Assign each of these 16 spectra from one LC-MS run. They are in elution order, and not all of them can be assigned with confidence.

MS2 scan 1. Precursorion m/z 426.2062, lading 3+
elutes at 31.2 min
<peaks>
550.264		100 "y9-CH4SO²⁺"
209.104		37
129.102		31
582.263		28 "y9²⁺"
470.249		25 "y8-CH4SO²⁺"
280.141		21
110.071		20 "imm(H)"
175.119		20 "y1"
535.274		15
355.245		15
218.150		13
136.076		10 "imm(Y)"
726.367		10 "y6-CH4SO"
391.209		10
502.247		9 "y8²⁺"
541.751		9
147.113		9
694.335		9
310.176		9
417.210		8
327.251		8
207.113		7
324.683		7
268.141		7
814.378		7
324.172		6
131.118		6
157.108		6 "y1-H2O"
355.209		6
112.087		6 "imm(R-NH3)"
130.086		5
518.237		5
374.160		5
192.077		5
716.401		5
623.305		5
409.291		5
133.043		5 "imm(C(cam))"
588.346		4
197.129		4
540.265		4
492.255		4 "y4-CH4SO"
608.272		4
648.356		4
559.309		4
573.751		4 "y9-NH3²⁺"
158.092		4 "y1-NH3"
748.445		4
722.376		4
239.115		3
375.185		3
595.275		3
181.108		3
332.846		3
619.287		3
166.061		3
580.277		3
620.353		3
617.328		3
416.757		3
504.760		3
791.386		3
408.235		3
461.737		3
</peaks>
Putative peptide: IC(+57.02)GRPHAYM(+15.99)R 90%
Species: Dehalobacter restrictus

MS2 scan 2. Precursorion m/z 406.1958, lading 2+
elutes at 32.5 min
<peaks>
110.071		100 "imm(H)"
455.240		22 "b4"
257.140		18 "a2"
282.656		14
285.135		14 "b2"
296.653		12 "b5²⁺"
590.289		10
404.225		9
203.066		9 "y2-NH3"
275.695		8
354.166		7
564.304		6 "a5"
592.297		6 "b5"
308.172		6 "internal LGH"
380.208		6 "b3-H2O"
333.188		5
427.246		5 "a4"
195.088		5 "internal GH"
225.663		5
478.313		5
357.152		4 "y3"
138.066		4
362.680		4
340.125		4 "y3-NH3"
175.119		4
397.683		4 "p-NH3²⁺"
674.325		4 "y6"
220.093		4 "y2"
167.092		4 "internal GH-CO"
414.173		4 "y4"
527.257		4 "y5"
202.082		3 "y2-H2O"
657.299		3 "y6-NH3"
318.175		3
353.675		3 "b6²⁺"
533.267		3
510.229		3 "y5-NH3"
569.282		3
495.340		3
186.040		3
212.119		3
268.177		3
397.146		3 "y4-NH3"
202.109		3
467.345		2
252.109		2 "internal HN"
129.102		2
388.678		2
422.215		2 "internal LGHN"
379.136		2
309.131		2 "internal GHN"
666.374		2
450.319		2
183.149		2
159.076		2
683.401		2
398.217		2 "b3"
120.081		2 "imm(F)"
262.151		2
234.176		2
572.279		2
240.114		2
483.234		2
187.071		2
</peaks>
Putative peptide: HFLGHNS 99%
Species: Dehalobacter restrictus
Likely interfering peptide: KRPLMGEAASR (3+, m/z 405.89): 175.119 y1, 262.151 y2, 333.188 y3, 404.225 y4, 495.340 b4, 533.267 y5, 590.289 y6, 683.401 b6

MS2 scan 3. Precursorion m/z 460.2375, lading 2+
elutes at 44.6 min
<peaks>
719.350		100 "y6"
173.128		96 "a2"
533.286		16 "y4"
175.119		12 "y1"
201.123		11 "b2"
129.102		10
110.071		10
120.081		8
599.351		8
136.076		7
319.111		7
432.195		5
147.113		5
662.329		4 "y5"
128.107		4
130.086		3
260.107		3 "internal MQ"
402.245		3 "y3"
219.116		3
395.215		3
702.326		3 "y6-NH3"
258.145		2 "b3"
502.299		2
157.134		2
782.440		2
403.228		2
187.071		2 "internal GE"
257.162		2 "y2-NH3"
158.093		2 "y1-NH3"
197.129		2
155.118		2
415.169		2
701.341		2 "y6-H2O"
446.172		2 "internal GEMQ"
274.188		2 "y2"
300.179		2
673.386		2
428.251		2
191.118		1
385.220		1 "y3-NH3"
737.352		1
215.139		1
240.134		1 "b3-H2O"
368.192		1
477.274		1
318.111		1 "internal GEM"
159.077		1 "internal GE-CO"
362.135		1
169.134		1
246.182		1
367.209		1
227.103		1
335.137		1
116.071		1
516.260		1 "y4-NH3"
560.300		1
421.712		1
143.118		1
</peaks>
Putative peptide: SIGEMQVR 99%
Species: Dehalobacter restrictus

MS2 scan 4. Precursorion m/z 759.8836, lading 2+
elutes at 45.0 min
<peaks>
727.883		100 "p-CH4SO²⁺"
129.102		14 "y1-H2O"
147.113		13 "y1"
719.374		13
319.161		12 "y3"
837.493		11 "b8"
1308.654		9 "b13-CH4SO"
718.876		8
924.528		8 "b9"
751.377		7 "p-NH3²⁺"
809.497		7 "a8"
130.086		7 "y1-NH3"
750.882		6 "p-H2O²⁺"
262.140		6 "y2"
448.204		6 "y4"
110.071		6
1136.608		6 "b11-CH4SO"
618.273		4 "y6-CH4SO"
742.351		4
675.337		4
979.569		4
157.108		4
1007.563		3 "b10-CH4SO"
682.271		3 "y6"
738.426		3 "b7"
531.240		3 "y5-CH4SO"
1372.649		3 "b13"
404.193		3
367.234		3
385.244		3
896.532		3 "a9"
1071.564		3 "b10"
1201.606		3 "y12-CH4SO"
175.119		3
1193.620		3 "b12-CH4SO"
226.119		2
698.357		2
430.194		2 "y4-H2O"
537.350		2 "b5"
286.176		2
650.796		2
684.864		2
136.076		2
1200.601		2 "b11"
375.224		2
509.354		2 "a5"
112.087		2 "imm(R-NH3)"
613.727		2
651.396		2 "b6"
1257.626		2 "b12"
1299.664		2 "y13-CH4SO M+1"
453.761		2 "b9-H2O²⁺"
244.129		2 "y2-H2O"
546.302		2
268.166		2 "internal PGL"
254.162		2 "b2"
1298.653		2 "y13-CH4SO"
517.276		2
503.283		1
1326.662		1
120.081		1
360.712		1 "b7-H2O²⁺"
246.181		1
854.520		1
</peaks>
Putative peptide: RPGLINSVSM(+15.99)EGDK 99%
Species: Dehalobacter restrictus

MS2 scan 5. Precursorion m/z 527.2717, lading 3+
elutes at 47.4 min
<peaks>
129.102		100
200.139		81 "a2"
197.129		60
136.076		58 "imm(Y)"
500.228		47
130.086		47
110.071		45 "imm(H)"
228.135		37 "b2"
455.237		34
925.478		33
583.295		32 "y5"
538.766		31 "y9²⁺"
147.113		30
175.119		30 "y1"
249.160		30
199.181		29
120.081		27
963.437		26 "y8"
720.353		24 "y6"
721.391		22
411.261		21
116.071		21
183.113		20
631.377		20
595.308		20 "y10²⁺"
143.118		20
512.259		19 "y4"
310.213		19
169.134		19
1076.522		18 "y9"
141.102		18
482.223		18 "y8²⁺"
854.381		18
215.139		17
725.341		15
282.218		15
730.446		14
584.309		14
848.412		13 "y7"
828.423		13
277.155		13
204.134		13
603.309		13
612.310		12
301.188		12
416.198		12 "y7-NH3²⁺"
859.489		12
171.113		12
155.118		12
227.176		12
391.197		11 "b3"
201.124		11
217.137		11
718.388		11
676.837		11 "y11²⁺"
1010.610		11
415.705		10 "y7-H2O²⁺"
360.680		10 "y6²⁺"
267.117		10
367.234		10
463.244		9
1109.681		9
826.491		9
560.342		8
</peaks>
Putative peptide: NLYIIDQHAAHER 99%
Species: Dehalobacter restrictus

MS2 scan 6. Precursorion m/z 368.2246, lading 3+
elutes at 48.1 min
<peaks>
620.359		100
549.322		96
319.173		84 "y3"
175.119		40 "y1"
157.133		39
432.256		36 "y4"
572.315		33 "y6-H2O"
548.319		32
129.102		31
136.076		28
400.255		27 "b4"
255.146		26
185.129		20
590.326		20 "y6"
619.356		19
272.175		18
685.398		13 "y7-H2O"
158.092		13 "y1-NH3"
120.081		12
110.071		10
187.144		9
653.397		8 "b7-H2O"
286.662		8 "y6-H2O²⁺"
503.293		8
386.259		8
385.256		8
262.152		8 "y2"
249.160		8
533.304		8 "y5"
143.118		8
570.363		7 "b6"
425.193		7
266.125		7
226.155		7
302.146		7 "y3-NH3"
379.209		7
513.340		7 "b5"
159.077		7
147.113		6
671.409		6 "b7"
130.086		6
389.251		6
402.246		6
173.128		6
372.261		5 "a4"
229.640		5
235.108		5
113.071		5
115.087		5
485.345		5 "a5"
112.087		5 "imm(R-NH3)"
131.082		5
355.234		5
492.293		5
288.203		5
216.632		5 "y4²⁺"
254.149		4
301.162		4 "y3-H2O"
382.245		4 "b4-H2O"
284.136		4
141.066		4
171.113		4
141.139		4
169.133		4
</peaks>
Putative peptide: KTGLIGTLGSR 99%
Species: Dehalobacter restrictus
Likely interfering peptide: AHGIIPQTIR (3+, m/z 369.22): 266.125 b3, 288.203 y2, 379.209 b4, 389.251 y3, 492.293 b5

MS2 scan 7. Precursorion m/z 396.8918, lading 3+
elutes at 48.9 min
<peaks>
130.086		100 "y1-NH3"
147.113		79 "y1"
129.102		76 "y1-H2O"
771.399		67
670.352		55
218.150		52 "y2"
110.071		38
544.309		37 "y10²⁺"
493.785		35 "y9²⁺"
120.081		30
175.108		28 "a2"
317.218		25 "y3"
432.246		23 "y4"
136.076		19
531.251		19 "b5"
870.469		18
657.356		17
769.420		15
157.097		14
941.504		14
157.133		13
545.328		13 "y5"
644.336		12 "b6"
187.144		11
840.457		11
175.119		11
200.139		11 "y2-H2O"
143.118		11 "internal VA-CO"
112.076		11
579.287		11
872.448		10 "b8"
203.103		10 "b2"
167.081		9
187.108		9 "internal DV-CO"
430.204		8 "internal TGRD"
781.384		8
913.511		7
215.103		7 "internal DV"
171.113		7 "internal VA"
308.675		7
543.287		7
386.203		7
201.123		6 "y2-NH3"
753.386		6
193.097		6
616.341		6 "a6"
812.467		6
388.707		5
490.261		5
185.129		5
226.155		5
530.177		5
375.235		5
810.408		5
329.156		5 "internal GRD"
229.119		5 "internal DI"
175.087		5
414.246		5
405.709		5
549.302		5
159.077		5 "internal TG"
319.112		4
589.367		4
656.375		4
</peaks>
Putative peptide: TTGRDILDVAK 99%
Species: Dehalobacter restrictus

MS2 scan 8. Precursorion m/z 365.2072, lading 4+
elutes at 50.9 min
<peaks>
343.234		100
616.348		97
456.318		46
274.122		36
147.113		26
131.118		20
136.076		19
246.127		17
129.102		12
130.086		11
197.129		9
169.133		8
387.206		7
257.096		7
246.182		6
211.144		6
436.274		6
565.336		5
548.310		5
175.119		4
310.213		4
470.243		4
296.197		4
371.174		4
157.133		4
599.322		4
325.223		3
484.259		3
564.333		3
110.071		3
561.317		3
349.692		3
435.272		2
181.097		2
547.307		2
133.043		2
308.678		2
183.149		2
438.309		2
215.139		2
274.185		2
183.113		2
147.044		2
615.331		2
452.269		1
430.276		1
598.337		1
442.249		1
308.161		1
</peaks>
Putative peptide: no peptide assigned

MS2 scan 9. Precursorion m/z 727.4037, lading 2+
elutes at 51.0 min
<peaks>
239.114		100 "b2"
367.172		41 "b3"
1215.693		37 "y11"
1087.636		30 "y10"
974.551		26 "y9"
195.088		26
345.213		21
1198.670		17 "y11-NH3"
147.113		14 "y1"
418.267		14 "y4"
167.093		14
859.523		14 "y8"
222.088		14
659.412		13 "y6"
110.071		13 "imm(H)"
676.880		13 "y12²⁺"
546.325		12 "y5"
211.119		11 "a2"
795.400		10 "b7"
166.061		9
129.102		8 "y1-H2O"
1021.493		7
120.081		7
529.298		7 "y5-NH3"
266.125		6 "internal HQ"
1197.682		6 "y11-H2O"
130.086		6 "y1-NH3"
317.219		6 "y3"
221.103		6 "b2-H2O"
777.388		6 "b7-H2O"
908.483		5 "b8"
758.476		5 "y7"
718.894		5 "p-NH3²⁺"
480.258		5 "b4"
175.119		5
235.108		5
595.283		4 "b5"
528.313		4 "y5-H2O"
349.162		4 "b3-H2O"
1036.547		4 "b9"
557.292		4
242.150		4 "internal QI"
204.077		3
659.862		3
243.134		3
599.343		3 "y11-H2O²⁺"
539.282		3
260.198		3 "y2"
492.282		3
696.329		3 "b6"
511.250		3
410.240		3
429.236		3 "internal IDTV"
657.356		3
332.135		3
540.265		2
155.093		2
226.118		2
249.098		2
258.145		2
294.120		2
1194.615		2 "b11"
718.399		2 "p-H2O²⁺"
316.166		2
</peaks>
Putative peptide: THQIDTVIQTGIK 99%
Species: Dehalobacter restrictus

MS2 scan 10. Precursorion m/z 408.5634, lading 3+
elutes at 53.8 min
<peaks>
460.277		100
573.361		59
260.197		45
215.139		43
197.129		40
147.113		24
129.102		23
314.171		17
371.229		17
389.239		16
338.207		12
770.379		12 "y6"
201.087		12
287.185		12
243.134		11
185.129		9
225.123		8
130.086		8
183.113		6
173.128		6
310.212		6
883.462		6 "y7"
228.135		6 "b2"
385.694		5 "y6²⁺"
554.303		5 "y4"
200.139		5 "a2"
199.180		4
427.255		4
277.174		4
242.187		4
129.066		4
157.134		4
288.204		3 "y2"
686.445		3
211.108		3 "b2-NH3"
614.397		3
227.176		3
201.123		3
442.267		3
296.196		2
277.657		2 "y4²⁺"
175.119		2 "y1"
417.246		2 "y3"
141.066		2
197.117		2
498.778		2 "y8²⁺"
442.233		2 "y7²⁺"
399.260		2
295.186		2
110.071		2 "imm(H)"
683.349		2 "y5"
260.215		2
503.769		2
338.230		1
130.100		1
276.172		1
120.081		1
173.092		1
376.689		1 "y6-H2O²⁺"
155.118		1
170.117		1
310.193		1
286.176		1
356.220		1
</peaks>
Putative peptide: LNLLSEHELR 90%
Species: Dehalobacter restrictus

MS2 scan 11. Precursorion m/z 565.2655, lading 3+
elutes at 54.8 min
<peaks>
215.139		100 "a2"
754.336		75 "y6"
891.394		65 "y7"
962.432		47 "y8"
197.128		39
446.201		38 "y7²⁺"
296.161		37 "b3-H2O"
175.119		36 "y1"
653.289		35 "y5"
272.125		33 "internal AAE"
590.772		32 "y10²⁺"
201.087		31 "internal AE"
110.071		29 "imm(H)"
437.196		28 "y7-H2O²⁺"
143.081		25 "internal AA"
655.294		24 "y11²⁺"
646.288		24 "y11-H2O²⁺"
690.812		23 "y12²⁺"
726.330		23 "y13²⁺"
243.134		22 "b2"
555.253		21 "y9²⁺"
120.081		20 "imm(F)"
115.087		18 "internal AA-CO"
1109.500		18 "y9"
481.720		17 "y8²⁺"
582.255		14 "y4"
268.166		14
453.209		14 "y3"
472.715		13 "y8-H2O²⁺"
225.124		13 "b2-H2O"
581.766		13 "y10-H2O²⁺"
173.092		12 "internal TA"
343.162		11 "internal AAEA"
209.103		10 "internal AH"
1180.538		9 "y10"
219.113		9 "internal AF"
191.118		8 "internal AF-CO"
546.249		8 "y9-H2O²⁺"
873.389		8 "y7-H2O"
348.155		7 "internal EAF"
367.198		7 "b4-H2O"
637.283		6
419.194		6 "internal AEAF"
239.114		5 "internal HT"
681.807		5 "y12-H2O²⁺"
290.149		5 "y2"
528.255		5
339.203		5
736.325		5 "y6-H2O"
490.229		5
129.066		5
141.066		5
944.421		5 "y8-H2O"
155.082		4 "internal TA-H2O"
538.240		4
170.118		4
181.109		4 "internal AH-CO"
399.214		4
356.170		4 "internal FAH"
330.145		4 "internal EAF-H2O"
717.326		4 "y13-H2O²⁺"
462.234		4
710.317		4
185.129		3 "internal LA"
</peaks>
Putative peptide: ELAAEAFAHTAEYDR 99%
Species: Dehalobacter restrictus

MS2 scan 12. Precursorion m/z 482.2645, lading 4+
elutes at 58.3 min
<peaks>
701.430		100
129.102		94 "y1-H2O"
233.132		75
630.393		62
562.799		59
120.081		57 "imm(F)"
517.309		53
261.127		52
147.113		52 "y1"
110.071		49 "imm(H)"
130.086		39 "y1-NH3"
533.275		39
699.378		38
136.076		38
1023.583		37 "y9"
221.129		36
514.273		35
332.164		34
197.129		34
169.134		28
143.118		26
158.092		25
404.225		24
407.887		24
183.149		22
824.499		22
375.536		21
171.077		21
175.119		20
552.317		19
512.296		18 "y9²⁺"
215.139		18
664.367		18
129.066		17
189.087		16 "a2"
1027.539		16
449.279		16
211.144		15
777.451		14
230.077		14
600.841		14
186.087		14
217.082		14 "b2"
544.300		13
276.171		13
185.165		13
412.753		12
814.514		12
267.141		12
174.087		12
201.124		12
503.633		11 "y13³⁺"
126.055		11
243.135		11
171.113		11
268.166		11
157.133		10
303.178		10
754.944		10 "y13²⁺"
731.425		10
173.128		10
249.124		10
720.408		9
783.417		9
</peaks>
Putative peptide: TDNSPLFKPTSHLDLIK 90%
Species: Dehalobacter restrictus

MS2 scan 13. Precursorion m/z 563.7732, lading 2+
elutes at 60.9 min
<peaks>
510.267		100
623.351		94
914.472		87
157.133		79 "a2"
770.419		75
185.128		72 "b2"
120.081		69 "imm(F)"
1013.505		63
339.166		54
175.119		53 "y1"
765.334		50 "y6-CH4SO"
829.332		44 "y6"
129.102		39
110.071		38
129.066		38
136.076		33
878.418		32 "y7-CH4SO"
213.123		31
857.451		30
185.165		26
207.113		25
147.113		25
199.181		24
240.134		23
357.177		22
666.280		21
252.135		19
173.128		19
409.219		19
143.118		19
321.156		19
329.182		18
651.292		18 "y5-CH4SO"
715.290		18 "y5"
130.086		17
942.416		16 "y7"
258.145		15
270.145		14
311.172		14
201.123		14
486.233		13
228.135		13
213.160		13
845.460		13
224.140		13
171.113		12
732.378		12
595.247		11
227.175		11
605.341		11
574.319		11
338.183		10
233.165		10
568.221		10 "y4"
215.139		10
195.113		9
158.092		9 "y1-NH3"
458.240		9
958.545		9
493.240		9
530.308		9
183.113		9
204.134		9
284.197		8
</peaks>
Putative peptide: ALINFM(+15.99)MDR 60%; alternatively ALINFMM(+15.99)DR 35%
Species: Dehalobacter restrictus

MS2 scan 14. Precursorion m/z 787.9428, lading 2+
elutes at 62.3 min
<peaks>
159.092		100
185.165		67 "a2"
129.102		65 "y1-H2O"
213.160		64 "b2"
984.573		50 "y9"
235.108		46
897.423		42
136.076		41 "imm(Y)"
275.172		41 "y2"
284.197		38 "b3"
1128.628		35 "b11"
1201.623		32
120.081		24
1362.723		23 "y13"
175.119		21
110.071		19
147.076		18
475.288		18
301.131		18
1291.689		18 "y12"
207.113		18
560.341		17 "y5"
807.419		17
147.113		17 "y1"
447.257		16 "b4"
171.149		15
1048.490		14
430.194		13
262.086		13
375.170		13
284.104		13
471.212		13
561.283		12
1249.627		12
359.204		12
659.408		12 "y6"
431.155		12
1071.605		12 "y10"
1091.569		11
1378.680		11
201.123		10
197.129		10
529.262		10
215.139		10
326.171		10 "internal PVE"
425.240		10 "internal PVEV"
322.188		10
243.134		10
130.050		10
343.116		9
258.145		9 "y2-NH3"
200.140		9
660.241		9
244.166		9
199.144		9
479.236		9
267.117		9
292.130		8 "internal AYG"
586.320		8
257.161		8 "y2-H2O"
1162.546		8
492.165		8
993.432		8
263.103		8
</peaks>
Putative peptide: IVAYGSPVEVLTAQK 99%
Species: Dehalobacter restrictus
Likely interfering peptide: VVEGTNGLFVAMPSR (2+, m/z 788.91): 175.119 y1, 199.144 b2, 359.204 y3, 561.283 y5, 807.419 y7, 1091.569 y10, 1378.680 y13

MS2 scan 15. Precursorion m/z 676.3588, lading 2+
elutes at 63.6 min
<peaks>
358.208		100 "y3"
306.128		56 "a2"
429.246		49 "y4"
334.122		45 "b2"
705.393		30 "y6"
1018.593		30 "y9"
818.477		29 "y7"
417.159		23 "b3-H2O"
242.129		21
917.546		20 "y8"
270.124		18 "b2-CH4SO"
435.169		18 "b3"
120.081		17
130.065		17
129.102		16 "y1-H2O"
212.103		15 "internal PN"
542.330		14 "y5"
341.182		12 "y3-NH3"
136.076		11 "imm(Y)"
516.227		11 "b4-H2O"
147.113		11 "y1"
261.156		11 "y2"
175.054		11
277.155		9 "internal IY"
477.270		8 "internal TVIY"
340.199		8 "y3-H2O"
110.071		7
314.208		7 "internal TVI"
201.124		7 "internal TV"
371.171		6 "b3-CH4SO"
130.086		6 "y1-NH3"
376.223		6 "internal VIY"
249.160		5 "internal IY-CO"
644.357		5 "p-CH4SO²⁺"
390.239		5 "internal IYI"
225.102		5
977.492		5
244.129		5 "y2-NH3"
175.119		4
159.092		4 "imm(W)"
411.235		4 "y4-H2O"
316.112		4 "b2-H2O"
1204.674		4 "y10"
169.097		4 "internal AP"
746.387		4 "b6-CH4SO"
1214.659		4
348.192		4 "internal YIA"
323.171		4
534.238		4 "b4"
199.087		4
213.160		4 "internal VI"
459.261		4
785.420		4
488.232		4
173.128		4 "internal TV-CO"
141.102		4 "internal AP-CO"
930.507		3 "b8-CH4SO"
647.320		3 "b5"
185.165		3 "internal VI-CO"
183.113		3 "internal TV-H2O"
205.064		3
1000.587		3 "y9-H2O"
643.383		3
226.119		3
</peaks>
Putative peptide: M(+15.99)WTVIYIAPNK 99%
Species: Dehalobacter restrictus

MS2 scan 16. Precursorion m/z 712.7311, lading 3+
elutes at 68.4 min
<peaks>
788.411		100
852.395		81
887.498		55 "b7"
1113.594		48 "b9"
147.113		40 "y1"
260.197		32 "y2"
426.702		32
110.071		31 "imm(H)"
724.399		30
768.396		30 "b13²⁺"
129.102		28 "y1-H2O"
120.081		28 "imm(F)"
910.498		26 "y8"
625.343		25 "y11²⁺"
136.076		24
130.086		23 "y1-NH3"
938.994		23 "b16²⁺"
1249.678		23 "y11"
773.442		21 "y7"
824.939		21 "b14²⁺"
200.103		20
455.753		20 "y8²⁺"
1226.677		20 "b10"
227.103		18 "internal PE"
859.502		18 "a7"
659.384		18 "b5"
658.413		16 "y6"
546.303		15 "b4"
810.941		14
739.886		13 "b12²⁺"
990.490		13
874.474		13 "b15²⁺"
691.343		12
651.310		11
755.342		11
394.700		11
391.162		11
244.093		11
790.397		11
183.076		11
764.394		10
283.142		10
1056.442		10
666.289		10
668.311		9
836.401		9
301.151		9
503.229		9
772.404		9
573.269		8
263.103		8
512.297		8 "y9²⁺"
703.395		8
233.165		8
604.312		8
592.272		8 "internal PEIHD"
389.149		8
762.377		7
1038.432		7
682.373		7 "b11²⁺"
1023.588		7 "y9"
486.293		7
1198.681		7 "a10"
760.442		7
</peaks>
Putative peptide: RLFELEVPEIHDGIVEIK 50%; alternatively RLFELEVPEIHDGLVEIK 50%
Likely interfering peptide: AQTMAYFDQLIPSGM(+15.99)VM(+15.99)AK (3+, m/z 712.01): 200.103 b2, 301.151 b3, 503.229 b5, 666.289 b6, 668.311 y6, 755.342 y7, 852.395 y8, 1056.442 b9

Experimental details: In terms of species, the sample is from Dehalobacter restrictus. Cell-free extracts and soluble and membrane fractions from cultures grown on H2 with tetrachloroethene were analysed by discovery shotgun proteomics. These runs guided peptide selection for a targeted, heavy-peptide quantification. Peptides were produced with trypsin as the protease. Fragmentation by HCD; spectra measured on Orbitrap Exploris 480.